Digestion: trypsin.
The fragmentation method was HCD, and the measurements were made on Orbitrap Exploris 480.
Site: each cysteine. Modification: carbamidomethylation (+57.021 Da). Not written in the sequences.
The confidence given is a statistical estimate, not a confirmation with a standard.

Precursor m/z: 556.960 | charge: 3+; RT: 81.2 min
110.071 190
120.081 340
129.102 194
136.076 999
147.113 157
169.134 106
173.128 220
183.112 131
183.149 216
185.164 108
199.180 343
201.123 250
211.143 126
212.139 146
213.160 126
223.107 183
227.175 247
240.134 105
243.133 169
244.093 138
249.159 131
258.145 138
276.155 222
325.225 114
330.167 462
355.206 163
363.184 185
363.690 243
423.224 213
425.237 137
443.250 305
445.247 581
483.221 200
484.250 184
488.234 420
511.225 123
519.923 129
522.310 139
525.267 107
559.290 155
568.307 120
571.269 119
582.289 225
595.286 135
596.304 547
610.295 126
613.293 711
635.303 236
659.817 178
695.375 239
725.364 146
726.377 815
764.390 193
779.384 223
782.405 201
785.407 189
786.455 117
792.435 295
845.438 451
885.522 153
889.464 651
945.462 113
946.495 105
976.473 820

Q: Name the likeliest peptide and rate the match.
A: VPFEHLTPLFPDEK
How sure: 99%
Alternatives: none

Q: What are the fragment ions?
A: 110.07 Imm-H | 120.08 Imm-F | 129.10 y1-H2O | 147.11 y1 | 169.13 a2 | 258.15 y2-H2O | 276.16 y2 | 423.22 y7++ | 488.23 y4 | 610.30 b5 | 635.30 y5 | 785.41 y13++ | 845.44 y7 | 946.50 y8

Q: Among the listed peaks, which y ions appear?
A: y1, y2, y4, y5, y7, y8 and y13.

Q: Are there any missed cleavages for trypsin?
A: None.

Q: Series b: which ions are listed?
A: b5.

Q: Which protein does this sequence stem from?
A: Transcription termination factor Rho (rho, Q8A7C9, Bacteroides thetaiotaomicron), residues 436 to 449 (not unique: other genes encoding it, 3).